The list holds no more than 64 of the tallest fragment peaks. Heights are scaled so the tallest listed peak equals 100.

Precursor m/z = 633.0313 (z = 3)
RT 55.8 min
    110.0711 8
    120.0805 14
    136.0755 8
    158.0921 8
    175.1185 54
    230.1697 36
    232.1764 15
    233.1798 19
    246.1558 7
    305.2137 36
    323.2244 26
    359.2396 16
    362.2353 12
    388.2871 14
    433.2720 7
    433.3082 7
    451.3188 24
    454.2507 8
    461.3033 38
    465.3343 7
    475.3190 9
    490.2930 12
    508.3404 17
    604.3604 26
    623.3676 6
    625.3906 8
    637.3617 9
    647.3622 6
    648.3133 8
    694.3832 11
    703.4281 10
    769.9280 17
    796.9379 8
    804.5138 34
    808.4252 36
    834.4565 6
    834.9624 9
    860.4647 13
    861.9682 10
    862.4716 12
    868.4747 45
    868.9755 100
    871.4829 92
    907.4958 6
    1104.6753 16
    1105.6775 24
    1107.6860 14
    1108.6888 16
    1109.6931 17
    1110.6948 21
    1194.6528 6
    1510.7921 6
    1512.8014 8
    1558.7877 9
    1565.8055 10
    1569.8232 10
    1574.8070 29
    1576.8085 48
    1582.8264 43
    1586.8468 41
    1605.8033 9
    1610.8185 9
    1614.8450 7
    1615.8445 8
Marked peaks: 175.1185 is y1 | 246.1558 is y2 | 359.2396 is y3 | 648.3133 is y5 | 1194.6528 is y7 | 647.3622 is y8(2+) | 362.2353 is b1 | 475.3190 is b2 | 604.3604 is b3 | 703.4281 is b4 | 625.3906 is b6(2+) | 769.9280 is b8(2+) | 158.0921 is y1-NH3 | 305.2137 is tag ion
Ranking: {"[TMTpro]-GLEVNK[TMTpro]C[Carbamidomethyl]EIAR": 0.99}
Chemical formula: C69[13C]14H143N19[15N]4O24S; Precursor mass error: -1.4 ppm; Matched intensity: 18%; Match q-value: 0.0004; From protein: Coronin-1A (CORO1A, P31146); Organism: Homo sapiens; Neutral mass: 1896.072 Da; Order taken from the database: N5-K6, C7-E8

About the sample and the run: The sample originates from Homo sapiens. Digest: trypsin. How were the spectra acquired? On Orbitrap Exploris 480, using HCD.